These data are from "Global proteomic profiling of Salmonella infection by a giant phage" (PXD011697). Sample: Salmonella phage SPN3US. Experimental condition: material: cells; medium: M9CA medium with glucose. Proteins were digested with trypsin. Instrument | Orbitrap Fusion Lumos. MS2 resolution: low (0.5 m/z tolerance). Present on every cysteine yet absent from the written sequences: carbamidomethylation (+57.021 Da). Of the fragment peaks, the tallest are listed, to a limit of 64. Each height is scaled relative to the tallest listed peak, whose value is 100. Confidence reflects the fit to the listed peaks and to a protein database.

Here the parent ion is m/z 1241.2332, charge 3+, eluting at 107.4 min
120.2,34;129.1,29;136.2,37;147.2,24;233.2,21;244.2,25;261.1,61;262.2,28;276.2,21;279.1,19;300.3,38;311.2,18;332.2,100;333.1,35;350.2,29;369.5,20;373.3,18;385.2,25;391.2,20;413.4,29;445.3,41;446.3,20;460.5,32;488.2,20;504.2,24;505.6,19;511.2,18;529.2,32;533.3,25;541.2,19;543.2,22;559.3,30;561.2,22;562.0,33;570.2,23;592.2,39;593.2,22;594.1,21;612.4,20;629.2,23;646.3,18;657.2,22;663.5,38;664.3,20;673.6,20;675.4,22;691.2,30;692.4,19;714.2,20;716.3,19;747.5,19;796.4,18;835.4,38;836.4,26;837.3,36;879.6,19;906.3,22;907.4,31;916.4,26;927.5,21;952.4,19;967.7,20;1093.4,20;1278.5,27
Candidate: YDANNIYLATTYSETLNM(+15.99)TTFGEDAAGDAFIANK - 90%
Elemental formula: C163H241N39O59S | Calculated mass: 3720.6778 Da | Mass error: +0.0 ppm | Cleavages seen: 12 of 33 | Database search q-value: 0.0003 | Stretches of unproven order: Y1-D2, N4-I6, Y7-F21, G22-A25, G27-D28
Fragment matches:
y1 147.2
y2 261.1
y3 332.2
y4 445.3
y5 592.2
y6 663.5
y8 835.4
y9 906.3
y13 1278.5
b2 279.1
b3 350.2
b6 691.2
y1-H2O 129.1
b5-NH3 561.2
b7-NH3 837.3
imm F 120.2
imm Y 136.2
y6 M+1 664.3
y8 M+1 836.4